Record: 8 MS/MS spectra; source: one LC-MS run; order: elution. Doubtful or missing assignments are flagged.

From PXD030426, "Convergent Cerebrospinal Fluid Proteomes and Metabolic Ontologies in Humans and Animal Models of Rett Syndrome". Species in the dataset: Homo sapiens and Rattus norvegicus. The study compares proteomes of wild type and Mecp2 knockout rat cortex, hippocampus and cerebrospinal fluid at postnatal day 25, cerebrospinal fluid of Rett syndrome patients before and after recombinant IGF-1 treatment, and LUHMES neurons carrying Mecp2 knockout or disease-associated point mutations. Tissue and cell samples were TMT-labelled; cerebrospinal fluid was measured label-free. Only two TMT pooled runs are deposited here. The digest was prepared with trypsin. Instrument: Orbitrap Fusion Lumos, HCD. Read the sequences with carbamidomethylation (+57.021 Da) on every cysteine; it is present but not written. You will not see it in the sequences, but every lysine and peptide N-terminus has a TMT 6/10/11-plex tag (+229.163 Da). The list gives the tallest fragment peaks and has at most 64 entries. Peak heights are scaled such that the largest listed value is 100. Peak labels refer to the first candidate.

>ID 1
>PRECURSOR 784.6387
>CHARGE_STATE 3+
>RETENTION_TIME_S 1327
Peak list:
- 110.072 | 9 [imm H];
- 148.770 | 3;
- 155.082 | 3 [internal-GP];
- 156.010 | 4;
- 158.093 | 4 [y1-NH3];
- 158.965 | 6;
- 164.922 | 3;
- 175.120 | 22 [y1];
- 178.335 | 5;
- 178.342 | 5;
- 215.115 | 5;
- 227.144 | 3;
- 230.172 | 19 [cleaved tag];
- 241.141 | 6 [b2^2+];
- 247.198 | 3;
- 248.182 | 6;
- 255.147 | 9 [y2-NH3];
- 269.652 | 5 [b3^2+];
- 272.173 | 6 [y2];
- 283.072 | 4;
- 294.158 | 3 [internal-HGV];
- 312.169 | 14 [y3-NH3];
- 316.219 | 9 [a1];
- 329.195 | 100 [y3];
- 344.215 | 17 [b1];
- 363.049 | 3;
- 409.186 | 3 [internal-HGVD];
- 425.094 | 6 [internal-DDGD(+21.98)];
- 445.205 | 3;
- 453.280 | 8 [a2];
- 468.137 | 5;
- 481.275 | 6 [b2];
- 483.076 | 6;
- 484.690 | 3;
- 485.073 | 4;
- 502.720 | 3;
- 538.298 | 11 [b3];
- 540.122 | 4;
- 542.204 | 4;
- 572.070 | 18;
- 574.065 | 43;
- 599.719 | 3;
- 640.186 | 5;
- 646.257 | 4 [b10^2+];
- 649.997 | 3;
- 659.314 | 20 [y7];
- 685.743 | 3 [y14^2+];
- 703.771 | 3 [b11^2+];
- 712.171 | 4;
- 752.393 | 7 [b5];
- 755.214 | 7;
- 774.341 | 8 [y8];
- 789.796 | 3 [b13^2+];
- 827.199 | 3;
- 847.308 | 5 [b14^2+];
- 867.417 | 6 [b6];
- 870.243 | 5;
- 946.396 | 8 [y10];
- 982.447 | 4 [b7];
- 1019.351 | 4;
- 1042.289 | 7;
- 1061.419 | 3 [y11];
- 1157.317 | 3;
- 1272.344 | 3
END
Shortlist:
1) NHGVDDDGDDDGDDGGTDGPR plus a sodium ion in place of a proton (+21.982 Da), site not determined (good)
Source protein: SPARC-like protein 1 (SPARCL1, Q14515)
Residues: 334-354
Organism: Homo sapiens

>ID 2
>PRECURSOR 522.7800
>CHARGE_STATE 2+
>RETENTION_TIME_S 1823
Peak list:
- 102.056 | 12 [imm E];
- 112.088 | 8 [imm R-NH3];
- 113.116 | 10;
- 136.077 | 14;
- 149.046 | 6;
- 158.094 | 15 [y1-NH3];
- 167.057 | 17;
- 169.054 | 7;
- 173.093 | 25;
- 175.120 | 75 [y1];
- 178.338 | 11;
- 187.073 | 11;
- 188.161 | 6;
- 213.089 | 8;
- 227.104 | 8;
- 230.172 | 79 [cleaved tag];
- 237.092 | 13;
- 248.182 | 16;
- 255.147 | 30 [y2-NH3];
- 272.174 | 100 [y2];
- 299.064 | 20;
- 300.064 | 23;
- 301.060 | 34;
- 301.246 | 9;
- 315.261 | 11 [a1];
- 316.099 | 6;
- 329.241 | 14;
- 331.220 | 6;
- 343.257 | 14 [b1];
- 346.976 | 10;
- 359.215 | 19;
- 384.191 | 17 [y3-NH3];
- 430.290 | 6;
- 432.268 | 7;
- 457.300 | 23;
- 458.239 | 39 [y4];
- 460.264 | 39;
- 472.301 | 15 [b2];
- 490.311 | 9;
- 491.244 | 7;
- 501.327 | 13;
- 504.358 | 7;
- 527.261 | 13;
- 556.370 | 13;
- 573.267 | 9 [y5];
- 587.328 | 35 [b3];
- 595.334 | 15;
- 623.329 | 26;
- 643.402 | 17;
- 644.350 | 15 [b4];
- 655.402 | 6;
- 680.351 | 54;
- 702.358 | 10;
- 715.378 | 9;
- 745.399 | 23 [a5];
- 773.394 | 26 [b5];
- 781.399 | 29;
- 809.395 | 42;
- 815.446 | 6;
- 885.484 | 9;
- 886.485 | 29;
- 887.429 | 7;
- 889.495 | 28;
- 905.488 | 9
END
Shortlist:
1) LEN(+0.98)GEPR (firm)
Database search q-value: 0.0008

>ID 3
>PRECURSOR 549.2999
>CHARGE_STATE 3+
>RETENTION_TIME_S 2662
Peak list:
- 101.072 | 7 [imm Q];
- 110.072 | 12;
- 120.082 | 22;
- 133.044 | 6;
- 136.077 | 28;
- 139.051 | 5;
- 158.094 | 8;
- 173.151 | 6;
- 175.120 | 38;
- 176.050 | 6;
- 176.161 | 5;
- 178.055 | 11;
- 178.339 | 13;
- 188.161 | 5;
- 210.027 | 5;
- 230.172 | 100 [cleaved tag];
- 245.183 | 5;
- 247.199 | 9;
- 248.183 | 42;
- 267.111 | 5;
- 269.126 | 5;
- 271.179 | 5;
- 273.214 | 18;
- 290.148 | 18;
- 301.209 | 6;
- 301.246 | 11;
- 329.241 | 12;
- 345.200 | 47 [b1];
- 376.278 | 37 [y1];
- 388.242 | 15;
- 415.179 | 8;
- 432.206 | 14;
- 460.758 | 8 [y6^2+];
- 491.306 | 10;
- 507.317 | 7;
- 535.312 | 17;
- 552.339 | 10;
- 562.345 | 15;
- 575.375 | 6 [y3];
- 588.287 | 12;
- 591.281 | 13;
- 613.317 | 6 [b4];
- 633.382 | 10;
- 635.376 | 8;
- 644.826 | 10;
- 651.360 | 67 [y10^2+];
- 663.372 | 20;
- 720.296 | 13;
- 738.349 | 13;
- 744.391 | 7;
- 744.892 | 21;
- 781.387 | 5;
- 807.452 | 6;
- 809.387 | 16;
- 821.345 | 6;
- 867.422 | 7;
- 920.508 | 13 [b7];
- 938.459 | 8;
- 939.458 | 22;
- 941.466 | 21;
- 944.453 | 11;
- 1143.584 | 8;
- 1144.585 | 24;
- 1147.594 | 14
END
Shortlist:
1) DPNGLPPEAQK with a sodium ion in place of a proton (+21.982 Da); the site is not settled (good)
Source protein: Retinol-binding protein 4 (RBP4, P02753)
Residues: 158-168
Organism: Homo sapiens

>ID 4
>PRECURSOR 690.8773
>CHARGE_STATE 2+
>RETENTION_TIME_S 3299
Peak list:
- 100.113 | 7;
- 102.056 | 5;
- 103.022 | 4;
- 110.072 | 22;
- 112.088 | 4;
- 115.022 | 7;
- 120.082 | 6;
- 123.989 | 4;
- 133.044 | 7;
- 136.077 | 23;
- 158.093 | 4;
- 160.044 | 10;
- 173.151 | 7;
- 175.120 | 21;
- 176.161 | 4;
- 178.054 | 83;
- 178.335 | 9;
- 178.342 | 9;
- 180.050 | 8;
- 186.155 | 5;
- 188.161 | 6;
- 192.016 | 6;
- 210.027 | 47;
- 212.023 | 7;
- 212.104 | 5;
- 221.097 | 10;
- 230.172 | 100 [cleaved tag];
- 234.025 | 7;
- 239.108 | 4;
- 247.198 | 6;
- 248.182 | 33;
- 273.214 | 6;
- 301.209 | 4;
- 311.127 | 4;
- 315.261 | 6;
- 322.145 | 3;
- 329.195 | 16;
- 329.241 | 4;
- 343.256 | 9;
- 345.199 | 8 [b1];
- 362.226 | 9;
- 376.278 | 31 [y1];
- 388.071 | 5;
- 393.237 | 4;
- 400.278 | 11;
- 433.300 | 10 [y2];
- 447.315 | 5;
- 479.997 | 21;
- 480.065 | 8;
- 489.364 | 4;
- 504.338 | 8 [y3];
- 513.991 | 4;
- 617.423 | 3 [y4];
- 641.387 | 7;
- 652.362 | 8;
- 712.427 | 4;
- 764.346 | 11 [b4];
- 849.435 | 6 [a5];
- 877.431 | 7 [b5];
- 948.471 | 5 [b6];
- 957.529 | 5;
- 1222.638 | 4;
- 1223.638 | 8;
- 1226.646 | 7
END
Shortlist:
1) DW(+31.99)SNLAGK (tentative)

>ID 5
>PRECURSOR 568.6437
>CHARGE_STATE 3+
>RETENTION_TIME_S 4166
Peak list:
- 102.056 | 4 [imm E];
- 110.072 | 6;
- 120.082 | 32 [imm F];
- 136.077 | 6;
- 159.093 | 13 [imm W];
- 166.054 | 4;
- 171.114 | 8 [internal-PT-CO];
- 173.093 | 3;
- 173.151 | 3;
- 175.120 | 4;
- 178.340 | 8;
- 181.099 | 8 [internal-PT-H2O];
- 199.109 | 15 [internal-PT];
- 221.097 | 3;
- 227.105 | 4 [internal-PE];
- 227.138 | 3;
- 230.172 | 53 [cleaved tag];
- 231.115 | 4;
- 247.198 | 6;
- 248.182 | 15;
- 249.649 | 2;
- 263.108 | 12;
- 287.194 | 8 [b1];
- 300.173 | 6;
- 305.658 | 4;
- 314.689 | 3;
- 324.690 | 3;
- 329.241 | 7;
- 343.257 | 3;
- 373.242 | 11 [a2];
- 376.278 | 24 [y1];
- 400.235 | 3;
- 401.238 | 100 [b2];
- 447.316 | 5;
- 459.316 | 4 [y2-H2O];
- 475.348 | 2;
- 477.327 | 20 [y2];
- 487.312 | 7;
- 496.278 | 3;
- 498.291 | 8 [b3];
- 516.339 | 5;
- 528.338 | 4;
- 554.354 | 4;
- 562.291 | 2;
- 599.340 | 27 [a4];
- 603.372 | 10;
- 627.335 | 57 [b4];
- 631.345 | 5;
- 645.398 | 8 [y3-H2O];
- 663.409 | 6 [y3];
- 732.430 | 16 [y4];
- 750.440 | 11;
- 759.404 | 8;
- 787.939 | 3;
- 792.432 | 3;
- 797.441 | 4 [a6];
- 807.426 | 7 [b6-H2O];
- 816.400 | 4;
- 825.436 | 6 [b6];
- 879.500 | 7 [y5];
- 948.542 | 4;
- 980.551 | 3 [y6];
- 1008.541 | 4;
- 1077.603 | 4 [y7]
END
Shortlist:
1) GNPEPTFS(-18.01)WTK (good)
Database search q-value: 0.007
Source protein: Neural cell adhesion molecule L1-like protein (CHL1, O00533)
Residues: 61-71
Organism: Homo sapiens

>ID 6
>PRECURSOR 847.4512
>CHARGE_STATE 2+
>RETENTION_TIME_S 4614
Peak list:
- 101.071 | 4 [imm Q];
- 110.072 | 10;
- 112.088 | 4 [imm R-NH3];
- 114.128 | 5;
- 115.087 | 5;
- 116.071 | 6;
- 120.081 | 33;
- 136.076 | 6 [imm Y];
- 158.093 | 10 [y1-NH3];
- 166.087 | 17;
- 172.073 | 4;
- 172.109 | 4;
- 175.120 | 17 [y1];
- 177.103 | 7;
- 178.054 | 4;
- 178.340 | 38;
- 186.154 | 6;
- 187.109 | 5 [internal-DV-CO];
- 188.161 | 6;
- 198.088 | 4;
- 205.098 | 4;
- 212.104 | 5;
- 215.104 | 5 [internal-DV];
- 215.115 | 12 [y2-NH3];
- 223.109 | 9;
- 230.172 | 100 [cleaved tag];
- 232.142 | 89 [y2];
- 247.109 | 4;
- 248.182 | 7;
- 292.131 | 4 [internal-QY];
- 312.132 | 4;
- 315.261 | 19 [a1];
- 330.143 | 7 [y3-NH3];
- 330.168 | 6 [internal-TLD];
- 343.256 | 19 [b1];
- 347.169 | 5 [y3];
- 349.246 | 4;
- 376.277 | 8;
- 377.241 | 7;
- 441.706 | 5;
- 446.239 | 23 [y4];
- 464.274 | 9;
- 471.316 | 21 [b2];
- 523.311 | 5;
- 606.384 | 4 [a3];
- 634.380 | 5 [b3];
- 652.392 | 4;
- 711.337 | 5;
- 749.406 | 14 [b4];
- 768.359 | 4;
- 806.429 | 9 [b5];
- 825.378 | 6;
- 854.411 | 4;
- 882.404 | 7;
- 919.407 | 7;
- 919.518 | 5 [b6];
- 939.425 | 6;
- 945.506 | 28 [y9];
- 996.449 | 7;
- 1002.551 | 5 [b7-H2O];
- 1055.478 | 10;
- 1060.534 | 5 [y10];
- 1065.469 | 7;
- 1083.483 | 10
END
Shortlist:
1) IQYN(+0.98)GLTLDVDGR (firm)
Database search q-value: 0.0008

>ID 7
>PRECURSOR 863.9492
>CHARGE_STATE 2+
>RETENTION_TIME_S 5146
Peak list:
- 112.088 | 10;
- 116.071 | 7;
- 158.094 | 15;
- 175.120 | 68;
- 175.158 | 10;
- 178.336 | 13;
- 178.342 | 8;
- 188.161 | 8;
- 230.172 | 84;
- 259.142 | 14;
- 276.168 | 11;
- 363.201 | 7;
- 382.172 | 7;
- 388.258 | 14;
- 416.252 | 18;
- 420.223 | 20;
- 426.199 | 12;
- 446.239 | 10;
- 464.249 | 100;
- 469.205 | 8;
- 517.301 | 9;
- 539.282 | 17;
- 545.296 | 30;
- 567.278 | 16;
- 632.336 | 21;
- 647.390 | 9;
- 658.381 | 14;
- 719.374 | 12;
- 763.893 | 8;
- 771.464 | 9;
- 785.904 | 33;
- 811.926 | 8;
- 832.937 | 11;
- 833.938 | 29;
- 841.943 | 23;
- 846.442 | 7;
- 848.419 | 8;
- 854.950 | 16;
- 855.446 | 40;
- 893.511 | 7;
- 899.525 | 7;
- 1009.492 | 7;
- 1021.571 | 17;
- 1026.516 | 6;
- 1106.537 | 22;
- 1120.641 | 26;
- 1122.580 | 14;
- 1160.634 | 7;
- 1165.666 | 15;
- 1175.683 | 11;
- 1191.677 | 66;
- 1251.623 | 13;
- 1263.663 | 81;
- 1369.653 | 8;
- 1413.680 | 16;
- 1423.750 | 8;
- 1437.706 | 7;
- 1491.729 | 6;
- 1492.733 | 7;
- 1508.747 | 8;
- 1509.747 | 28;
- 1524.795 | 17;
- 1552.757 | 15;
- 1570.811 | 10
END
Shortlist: not identified

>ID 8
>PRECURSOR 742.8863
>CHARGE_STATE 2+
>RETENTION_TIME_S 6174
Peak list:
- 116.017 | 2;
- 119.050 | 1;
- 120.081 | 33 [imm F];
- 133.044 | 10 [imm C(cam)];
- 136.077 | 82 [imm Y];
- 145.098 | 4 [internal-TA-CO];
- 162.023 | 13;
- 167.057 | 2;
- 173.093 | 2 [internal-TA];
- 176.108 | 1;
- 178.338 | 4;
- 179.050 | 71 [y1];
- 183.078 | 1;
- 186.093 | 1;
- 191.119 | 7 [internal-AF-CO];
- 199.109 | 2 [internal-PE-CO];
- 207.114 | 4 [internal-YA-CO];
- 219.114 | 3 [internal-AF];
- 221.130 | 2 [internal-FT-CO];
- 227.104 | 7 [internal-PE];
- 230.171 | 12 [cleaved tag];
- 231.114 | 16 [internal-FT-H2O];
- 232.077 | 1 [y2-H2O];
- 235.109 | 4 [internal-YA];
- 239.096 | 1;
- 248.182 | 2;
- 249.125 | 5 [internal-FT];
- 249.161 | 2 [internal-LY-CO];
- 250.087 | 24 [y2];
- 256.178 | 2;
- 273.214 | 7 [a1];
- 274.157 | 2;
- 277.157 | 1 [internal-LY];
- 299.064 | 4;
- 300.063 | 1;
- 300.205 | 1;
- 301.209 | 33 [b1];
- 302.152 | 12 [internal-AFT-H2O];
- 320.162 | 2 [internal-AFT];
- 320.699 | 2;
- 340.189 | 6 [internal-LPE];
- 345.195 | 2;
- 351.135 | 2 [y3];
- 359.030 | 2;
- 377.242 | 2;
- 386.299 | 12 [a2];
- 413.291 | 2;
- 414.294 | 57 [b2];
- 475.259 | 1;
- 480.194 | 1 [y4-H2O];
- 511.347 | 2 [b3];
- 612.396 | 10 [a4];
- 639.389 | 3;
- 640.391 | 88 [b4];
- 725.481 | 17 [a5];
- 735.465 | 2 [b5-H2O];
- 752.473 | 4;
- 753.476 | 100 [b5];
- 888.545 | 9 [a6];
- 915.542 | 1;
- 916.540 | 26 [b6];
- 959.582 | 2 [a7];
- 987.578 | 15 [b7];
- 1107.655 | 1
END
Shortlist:
1) ALPELYAFTAC (firm)
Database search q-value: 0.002
Source protein: Neuronal pentraxin receptor (NPTXR, O95502)
Residues: 312-322
Organism: Homo sapiens